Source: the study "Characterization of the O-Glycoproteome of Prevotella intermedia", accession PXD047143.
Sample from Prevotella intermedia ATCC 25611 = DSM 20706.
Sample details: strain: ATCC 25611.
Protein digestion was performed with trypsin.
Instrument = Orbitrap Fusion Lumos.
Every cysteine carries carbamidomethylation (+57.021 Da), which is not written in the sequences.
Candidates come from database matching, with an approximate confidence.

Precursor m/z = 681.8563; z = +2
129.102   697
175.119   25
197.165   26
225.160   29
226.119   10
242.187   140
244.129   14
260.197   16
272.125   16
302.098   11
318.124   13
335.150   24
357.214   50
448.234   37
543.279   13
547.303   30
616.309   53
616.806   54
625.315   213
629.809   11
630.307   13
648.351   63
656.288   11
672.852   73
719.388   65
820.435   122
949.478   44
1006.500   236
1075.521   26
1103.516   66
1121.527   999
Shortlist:
1. LKDGETATVLCR, 99%
Mods: only the fixed ones | Molecular formula: C56H99N17O20S | Monoisotopic mass: 1361.6973 Da | Mass error: +0.5 ppm | Matched intensity: 74% | Bonds covered: 11 of 11 | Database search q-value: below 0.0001 | Order not shown by the fragments: none
Peak annotations: y10 at 1121.527, y9 at 1006.500, y11++ at 625.315, b2 at 242.187, y7 at 820.435, prec-H2O++ at 672.852, y10-H2O at 1103.516, y6 at 719.388, y5 at 648.351, y11-NH3++ at 616.806, y11-H2O++ at 616.309, b3 at 357.214, y8 at 949.478, y3 at 448.234, y4 at 547.303, b2-NH3 at 225.160, y1 at 175.119, y2 at 335.150, KD internal at 244.129, y2-NH3 at 318.124, b5 at 543.279, DGE internal at 302.098